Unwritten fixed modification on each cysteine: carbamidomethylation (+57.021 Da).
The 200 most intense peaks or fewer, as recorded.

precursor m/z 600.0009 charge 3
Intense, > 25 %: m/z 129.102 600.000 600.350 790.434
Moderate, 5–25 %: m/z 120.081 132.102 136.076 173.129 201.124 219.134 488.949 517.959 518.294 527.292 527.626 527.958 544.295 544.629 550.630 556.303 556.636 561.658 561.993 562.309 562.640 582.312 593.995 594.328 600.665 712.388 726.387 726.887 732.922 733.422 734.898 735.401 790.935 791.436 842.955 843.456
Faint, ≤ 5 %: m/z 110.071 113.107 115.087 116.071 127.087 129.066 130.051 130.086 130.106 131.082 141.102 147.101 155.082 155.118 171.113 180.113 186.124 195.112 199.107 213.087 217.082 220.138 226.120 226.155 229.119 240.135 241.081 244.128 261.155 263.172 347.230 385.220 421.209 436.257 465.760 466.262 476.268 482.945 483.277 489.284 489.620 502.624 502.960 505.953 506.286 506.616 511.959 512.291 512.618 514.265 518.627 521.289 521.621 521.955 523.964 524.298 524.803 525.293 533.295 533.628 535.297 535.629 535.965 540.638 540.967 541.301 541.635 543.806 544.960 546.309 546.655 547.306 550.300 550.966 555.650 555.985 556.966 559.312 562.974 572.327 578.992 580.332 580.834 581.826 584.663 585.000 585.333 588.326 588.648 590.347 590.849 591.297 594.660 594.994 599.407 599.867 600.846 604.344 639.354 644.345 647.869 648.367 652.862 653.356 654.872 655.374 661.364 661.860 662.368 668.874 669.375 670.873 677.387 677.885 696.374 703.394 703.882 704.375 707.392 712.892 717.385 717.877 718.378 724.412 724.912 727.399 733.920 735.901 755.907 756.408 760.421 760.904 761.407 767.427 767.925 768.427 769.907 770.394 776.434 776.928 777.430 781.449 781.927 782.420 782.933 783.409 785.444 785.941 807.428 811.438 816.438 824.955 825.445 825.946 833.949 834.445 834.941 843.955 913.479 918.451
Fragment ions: 132.102 y1 +L; 219.134 y2 +S; 347.230 y3 +K; 476.268 y4 +E; 767.427 y6 +KY; 707.392 y11++; 785.444 y12++ +R; 523.964 y12+++; 561.658 y13+++ +I; 229.119 b2 +DI; 385.220 b3 +R; 514.265 b4 +E; 465.760 b7++ +IFR; 580.332 b9++ +TK; 661.860 b10++ +Y; 726.387 b11++ +E; 790.434 b12++ +K; 833.949 b13++ +S; 776.434 y12-H2O++; 776.928 y12-NH3++; 913.479 b7-NH3; 652.862 b10-H2O++; 653.356 b10-NH3++; 717.385 b11-H2O++; 717.877 b11-NH3++; 781.927 b12-NH3++; 824.955 b13-H2O++; 825.445 b13-NH3++; 201.124 a2; 593.995 prec-H2O+++; 594.328 prec-NH3+++; 600.000 prec+++; 421.209 internal-KYE; 120.081 imm. F; 136.076 imm. Y; 220.138 y2 isotope; 466.262 b7++ isotope; 524.298 y12+++ isotope; 561.993 y13+++ isotope; 580.834 b9++ isotope; 594.660 prec-NH3+++ isotope; 594.994 prec-NH3+++ 2nd isotope; 718.378 b11-NH3++ isotope; 726.887 b11++ isotope; 777.430 y12-NH3++ isotope; 785.941 y12++ isotope; 790.935 b12++ isotope; 791.436 b12++ 2nd isotope; 825.946 b13-NH3++ isotope; 834.445 b13++ isotope; 834.941 b13++ 2nd isotope
Suggested sequence: DIREIFRTKYEKSL
Confidence in the match: secure
Other contenders: none
Modified residues: none | Chemical formula: C81H132N22O24 | Calculated mass: 1796.9785 Da | Precursor error: +1.3 ppm | Matched intensity: 33% | Bond coverage: 11 of 13 | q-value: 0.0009 | Taxon: Homo sapiens

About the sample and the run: The sample material stems from Homo sapiens. Experimental condition: strain: BT245; material: cells; genotype: H3K27M knockout (mutant H3F3A allele disrupted); health: diffuse midline glioma, H3K27-altered; treatment: untreated; medium: tumour stem medium; extract: HLA class I immunoprecipitation (W6/32). The experiment did not involve protease digestion of the sample. How were the spectra acquired? On Orbitrap Exploris 480, using HCD.